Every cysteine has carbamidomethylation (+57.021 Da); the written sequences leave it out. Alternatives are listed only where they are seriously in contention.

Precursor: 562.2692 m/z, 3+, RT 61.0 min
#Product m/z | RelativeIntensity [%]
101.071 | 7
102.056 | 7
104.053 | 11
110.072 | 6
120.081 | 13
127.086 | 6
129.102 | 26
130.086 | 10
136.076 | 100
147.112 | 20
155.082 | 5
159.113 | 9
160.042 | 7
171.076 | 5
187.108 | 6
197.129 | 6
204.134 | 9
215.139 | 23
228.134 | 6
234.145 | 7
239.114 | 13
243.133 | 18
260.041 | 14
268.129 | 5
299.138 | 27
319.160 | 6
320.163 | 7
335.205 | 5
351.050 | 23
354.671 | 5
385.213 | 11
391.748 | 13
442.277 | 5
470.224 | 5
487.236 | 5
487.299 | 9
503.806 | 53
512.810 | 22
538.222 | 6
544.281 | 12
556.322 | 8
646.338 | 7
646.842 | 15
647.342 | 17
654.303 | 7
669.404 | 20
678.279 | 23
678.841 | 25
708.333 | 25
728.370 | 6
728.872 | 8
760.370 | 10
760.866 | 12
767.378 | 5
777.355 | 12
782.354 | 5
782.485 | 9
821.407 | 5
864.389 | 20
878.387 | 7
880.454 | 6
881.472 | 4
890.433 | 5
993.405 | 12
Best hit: THPSDLGLSVNCQEK - very high, 99%
Elemental formula: C69H113N21O26S | Calculated monoisotopic mass: 1683.7886 Da | Precursor error: -1.7 ppm | Bond coverage: 7 of 14 | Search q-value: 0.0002 | Protein's organism: Homo sapiens | Observed mass: 1683.786 Da
Peak annotations:
147.112 → y1
678.279 → y5
777.355 → y6
864.389 → y7
239.114 → b2
538.222 → b5
708.333 → b7
354.671 → b7++
821.407 → b8
129.102 → y1-H2O
130.086 → y1-NH3
890.433 → b9-H2O
101.071 → immonium Q
102.056 → immonium E
110.072 → immonium H

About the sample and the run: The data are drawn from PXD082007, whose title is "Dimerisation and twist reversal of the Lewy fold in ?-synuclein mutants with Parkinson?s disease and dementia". Sample organism: Homo sapiens. Recorded for this sample: material: brain; extract: sarkosyl-insoluble fraction; method: label-free LC-MS/MS, Q Exactive Plus. Digestion was done with trypsin. The fragmentation method was HCD.